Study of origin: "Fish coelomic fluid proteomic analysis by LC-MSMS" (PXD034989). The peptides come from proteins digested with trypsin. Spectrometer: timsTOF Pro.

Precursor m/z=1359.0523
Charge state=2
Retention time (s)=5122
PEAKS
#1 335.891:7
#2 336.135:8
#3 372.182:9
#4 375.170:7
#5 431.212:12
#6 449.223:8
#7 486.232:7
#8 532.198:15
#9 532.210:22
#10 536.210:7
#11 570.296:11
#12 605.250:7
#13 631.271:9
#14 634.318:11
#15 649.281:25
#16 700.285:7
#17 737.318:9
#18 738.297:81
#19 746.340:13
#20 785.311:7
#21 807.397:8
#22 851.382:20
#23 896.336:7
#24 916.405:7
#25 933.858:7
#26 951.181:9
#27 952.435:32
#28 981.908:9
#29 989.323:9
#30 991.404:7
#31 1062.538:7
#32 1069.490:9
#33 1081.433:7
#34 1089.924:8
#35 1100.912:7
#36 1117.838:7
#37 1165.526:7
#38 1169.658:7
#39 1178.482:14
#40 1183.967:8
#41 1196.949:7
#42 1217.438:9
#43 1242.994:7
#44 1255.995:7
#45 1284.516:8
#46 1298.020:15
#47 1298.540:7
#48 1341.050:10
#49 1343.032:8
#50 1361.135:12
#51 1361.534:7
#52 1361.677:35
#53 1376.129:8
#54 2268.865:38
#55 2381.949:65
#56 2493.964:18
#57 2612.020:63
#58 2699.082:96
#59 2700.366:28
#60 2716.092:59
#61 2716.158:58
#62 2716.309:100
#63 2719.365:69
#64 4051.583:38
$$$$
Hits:
1) TGFDDISC(cam)SSM(ox)DNTAFTLC(cam)EIETS, probability 90%
Formula: C110H169N27O47S3; Calculated mass: 2716.0826 Da; Precursor error: +2.7 ppm; Explained intensity: 32%; Backbone bonds with an ion: 9 of 23; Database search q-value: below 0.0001; Source protein: C-type lectin domain-containing protein (LOC106565579, A0A1S3LBJ3); Residues: 151-174; Neutral mass: 2716.090 Da; Residues the ladder does not order: T1-I6, S7-C8, S9-M11, D12-F16, C19-E20, E22-T23
Fragment assignments: 738.297 = y6 | 2381.949 = b21 | 2612.020 = b23 | 2268.865 = b20 | 952.435 = y8 | 649.281 = b6 | 851.382 = y7 | 2493.964 = b22-NH3 | 431.212 = y4-H2O | 631.271 = b6-H2O | 1217.438 = b11 | 336.135 = y3 | 449.223 = y4 | 896.336 = b8 | 375.170 = int(TLC(cam))